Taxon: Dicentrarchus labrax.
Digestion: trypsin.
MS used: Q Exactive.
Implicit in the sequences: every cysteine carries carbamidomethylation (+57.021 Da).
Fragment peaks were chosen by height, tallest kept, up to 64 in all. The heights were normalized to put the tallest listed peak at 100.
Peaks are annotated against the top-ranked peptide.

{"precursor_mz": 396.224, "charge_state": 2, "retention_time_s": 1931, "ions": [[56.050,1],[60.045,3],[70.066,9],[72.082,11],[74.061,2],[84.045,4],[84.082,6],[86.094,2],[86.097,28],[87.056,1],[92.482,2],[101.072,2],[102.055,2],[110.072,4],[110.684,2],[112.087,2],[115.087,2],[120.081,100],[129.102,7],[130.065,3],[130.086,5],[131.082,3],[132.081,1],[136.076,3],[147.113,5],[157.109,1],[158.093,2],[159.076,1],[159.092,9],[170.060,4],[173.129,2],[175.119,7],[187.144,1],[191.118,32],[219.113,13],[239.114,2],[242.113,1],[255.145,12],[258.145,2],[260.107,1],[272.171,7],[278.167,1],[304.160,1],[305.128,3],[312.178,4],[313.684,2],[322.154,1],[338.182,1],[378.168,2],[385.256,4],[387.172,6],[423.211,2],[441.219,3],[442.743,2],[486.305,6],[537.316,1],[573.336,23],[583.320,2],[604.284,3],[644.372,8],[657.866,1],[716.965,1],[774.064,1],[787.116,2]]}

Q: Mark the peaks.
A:
175.119	y1
272.171	y2
385.256	y3
486.305	y4
573.336	y5
644.372	y6
219.113	b2
157.109	y1-H2O
158.093	y1-NH3
255.145	y2-NH3
278.167	y5-H2O++
313.684	y6-H2O++
191.118	a2
131.082	internal-AS-CO
159.076	internal-AS
60.045	immonium S
70.066	immonium P
74.061	immonium T
86.097	immonium L/I
112.087	immonium R-NH3
120.081	immonium F

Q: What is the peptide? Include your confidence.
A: FASTIPR (prob. 0.99)

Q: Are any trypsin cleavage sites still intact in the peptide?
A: Zero.

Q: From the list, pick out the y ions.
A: y1, y2, y3, y4, y5 and y6.

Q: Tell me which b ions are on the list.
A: b2.

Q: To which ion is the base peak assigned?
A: Ion immonium F is the peak at m/z 120.081: the immonium ion of phenylalanine.